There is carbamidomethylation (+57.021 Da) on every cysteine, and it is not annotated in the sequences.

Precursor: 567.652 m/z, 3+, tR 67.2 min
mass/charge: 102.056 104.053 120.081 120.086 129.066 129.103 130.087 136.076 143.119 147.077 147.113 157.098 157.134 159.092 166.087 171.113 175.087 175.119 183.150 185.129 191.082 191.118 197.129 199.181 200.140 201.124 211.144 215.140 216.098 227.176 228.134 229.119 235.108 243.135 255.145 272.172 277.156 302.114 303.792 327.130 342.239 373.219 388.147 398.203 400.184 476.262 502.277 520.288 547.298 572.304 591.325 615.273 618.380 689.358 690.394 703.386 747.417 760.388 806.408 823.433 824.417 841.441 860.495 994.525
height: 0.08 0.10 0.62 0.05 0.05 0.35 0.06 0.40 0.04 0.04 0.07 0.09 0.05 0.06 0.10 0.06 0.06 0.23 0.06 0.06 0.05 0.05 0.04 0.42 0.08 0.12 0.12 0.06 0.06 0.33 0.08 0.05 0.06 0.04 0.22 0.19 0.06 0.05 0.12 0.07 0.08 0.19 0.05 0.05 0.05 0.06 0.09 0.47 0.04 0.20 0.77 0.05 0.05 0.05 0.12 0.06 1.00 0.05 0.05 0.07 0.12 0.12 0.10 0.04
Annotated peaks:
- y1, 175.119
- y2, 272.172
- y3, 373.219
- y4, 520.288
- y5, 591.325
- y6, 690.394
- y7, 747.417
- y8, 860.495
- b2, 227.176
- b8, 841.441
- y2-17, 255.145
- y4-18, 502.277
- b8-18, 823.433
- b8-17, 824.417
- b10-17, 994.525
- a2, 199.181
- int GV-28, 129.103
- int LG-28, 143.119
- int GV, 157.098
- int LG, 171.113
- int TL-18, 197.129
- int LN-28, 200.140
- int TL, 215.140
- int NT, 216.098
- int LN, 228.134
- int GDNT, 388.147
- int LNGD, 400.184
- immonium F, 120.081
Putative IDs:
  LLLNGDNTLGVAFTPR - confident, 99%
Mods: none | Theoretical neutral mass: 1699.9257 Da | Explained intensity: 69% | Bond coverage: 9 of 15 | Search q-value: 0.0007 | Observed mass: 1699.934 Da

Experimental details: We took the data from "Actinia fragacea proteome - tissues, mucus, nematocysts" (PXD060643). Derived from Actinia fragacea. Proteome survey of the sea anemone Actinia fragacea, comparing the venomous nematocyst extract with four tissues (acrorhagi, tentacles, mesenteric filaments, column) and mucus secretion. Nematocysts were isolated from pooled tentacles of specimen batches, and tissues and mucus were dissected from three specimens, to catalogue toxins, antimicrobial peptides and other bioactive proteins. Experimental condition: extract: SDT buffer protein extract, trypsin digest. Proteins were digested with trypsin. The spectra come from Q Exactive HF, and fragmentation was by HCD.